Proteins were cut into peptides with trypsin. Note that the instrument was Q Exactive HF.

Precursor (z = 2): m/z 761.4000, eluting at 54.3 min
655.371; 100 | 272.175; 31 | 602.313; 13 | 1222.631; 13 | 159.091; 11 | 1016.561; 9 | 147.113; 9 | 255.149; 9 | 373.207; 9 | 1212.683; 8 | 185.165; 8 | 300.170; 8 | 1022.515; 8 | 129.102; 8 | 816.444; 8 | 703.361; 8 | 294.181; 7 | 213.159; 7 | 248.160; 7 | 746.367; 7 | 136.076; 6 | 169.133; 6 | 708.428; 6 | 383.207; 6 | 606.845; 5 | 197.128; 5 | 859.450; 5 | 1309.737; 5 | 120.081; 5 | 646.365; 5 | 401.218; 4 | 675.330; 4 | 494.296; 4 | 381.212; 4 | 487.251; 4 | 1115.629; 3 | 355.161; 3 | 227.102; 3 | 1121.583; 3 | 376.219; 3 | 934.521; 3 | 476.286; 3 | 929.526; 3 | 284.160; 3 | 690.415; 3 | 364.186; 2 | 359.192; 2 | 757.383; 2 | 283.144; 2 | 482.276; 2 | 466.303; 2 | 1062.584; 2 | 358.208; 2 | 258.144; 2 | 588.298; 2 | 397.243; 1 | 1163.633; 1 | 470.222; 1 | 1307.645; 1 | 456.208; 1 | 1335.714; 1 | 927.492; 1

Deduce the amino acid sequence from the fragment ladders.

The neutral mass calculated from the precursor m/z 761.4000 and charge 2+ is 1520.785 Da.

With water plus a proton (19.018) as the starting point, the y ladder from the C-terminus reads:
y1 147.113: +128.095 = K
y3 373.207: +226.094 = a gap that fits E + P (order open)
y4 487.251: +114.044 = N
y5 588.298: +101.047 = T
y6 675.330: +87.032 = S
y7 746.367: +71.037 = A
y8 859.450: +113.083 = L/I
y9 1022.515: +163.065 = Y
y10 1121.583: +99.068 = V
y11 1222.631: +101.048 = T
y12 1335.714: +113.083 = L/I
From the end of the y ladder to the whole peptide (MH+): 186.08 = W

b series read N-terminus first; origin at a proton (1.007):
b2 300.170: +299.163 = a gap that fits L/I + W (order open)
b3 401.218: +101.048 = T

Together the steps give WLTVYLASTN[226.094]K, with each open stretch written as its mass. L is written for L/I.

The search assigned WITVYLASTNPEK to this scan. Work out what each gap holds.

- PE: calculated 226.095, observed 226.094
Peptide mass: 1520.787 Da (calculated).

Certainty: secure, 99%
Annotated peaks:
  129.102 y1-H2O
  136.076 imm(Y)
  147.113 y1
  159.091 imm(W)
  258.144 y2-H2O
  272.175 a2
  300.170 b2
  364.186 TVY internal
  373.207 y3
  383.207 b3-H2O
  401.218 b3
  470.222 y4-NH3
  482.276 b4-H2O
  487.251 y4
  588.298 y5
  675.330 y6
  746.367 y7
  859.450 y8
  1022.515 y9
  1121.583 y10
  1222.631 y11
  1335.714 y12